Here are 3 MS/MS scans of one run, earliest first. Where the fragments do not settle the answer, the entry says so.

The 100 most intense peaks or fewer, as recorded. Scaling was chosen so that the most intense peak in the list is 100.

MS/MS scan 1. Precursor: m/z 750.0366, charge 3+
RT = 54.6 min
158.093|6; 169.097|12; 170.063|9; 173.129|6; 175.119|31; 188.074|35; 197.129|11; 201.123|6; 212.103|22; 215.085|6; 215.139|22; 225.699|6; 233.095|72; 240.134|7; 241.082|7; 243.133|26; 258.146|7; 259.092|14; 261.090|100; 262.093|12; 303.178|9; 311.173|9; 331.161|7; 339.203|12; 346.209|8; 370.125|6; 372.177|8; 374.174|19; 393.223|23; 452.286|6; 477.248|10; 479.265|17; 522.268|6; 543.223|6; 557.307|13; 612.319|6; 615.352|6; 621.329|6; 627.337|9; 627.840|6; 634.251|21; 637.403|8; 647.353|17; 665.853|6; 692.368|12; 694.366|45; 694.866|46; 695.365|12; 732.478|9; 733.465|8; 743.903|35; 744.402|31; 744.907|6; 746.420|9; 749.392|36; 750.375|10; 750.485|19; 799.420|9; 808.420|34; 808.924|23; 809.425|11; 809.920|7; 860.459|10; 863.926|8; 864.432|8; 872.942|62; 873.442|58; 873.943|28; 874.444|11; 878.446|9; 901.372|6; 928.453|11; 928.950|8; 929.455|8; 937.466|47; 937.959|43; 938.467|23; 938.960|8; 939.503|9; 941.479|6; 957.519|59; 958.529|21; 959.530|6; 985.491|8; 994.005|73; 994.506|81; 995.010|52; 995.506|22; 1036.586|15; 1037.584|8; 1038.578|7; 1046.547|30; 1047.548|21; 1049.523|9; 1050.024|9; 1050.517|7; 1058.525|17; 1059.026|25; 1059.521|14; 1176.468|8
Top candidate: MELEEEVGQRPAWAVEAFR picked at isotope +1
Reliability: near certain
Lower-ranked matches: none in contention
Monoisotopic mass: 2246.0790 Da
Measured neutral mass: 2247.088 Da (M+1 peak)
Stretches of unproven order: Q9-R10, P11-A12, A17-F18
Peak identities: {"158.093": "y1-NH3", "169.097": "int(PA)", "175.119": "y1", "215.139": "int(EL-CO)", "233.095": "a2", "241.082": "int(EE-H2O)", "243.133": "int(EL)", "259.092": "int(EE)", "261.090": "b2", "262.093": "b2 isotope", "311.173": "y5^2+", "372.177": "int(ELE)", "374.174": "b3", "393.223": "y3", "522.268": "y4", "621.329": "y5", "665.853": "y11^2+", "692.368": "y6", "694.366": "y12^2+", "694.866": "y12^2+ isotope", "695.365": "y12^2+ 2nd isotope", "743.903": "y13^2+", "744.402": "y13^2+ isotope", "744.907": "y13^2+ 2nd isotope", "799.420": "y14-H2O^2+", "808.420": "y14^2+", "808.924": "y14^2+ isotope", "809.425": "y14^2+ 2nd isotope", "809.920": "y14^2+ 3rd isotope", "863.926": "y15-H2O^2+", "864.432": "y15-H2O^2+ isotope", "872.942": "y15^2+", "873.442": "y15^2+ isotope", "873.943": "y15^2+ 2nd isotope", "874.444": "y15^2+ 3rd isotope", "878.446": "y7", "928.453": "y16-H2O^2+", "928.950": "y16-H2O^2+ isotope", "929.455": "y16-H2O^2+ 2nd isotope", "937.466": "y16^2+", "937.959": "y16^2+ isotope", "938.467": "y16^2+ 2nd isotope", "938.960": "y16^2+ 3rd isotope", "985.491": "y17-NH3^2+", "994.005": "y17^2+", "994.506": "y17^2+ isotope", "995.010": "y17^2+ 2nd isotope", "995.506": "y17^2+ 3rd isotope", "1046.547": "y9", "1047.548": "y9 isotope", "1049.523": "y18-H2O^2+", "1050.024": "y18-H2O^2+ isotope", "1050.517": "y18-H2O^2+ 2nd isotope", "1058.525": "y18^2+", "1059.026": "y18^2+ isotope", "1059.521": "y18^2+ 2nd isotope"}

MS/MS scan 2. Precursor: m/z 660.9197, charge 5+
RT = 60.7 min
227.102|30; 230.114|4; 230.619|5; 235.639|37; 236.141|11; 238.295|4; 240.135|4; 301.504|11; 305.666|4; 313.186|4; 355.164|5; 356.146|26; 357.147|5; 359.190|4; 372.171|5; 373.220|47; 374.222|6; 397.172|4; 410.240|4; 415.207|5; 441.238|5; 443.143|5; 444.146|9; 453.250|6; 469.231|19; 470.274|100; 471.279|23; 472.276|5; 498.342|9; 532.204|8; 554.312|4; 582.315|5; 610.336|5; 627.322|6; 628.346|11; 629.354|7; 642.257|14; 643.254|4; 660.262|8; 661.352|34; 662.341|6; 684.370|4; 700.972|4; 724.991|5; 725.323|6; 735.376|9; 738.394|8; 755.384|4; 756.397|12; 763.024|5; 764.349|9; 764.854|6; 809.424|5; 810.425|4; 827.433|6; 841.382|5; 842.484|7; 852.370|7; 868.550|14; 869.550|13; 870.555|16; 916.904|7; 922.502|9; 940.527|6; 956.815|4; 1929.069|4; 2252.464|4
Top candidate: TSPEELIAAAHSSC[Carbamidomethyl]FNMAFSHALAGAGTPPTR picked at isotope +1
Reliability: toss-up
Lower-ranked matches: none in contention
Measured neutral mass: 3299.562 Da (M+1 peak)
Peak identities: {"227.102": "int(PE)", "230.114": "int(AGT)", "235.639": "y4^2+", "236.141": "y4^2+ isotope", "305.666": "y6-H2O^2+", "313.186": "int(ALAG)", "356.146": "int(PEE)", "357.147": "int(PEE) isotope", "373.220": "y3", "374.222": "y3 isotope", "397.172": "b4-H2O", "453.250": "y4-NH3", "469.231": "int(PEEL)", "470.274": "y4", "471.279": "y4 isotope", "582.315": "int(PEELI)", "610.336": "y6-H2O", "628.346": "y6", "629.354": "y6 isotope", "738.394": "y8-H2O", "756.397": "y8", "809.424": "y9-H2O", "810.425": "y9-H2O isotope", "827.433": "y9", "922.502": "y10-H2O", "940.527": "y10"}

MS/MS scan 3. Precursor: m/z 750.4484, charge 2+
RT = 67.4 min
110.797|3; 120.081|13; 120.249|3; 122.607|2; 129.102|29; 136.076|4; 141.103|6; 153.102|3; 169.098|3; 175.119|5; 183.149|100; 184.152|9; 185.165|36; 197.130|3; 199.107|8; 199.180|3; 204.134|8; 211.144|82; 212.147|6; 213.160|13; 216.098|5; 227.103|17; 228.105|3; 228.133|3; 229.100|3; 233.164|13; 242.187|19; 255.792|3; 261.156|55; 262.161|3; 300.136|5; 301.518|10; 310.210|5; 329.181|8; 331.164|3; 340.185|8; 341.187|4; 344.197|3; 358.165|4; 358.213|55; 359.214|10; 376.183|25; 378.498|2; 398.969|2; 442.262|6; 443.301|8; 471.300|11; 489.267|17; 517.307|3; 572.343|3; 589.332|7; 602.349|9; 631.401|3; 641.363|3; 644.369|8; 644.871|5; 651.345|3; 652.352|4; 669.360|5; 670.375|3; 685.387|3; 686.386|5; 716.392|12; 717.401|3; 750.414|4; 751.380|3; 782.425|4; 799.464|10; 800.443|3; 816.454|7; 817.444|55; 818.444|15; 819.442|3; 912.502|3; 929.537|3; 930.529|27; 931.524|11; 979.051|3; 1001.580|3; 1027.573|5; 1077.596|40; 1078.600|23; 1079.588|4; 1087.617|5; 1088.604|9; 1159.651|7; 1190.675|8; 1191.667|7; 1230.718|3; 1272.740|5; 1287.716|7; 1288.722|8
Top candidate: VIPLFITNLLDGK[Carbamidomethyl]
Reliability: toss-up
Lower-ranked matches: VIPLFITNLLD[Carbamidomethyl]GK, long shot
Measured neutral mass: 1498.882 Da
Peak identities, assuming the first: {"120.081": "imm F", "185.165": "a2", "204.134": "y1", "213.160": "b2", "261.156": "y2", "262.161": "y2 isotope", "310.210": "b3", "329.181": "int(ITN)", "358.213": "int(PLF)", "359.214": "int(PLF) isotope", "376.183": "y3", "471.300": "int(IPLF)", "489.267": "y4", "572.343": "int(PLFIT)", "602.349": "y5", "644.369": "y11^2+", "644.871": "y11^2+ isotope", "686.386": "int(PLFITN)", "716.392": "y6", "717.401": "y6 isotope", "817.444": "y7", "818.444": "y7 isotope", "819.442": "y7 2nd isotope", "912.502": "y8-H2O", "930.529": "y8", "1077.596": "y9", "1078.600": "y9 isotope", "1190.675": "y10", "1287.716": "y11", "1288.722": "y11 isotope"}

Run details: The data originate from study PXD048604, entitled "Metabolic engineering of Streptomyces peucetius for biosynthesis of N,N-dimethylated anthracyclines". The sample was prepared from Streptomyces peucetius subsp. caesius. The industrial Streptomyces peucetius strain G001 was engineered with aclarubicin and rhodomycin pathway genes and a dnrS deletion to produce N,N-dimethylated anthracyclines. Label-free quantitative proteomics of the engineered strain MAG304, grown in E1 medium and harvested after 2, 3 or 4 days, was used to check whether the P450 DoxA is abundant enough. Proteins were proteolysed with trypsin. Which instrument and fragmentation? Q Exactive HF and HCD.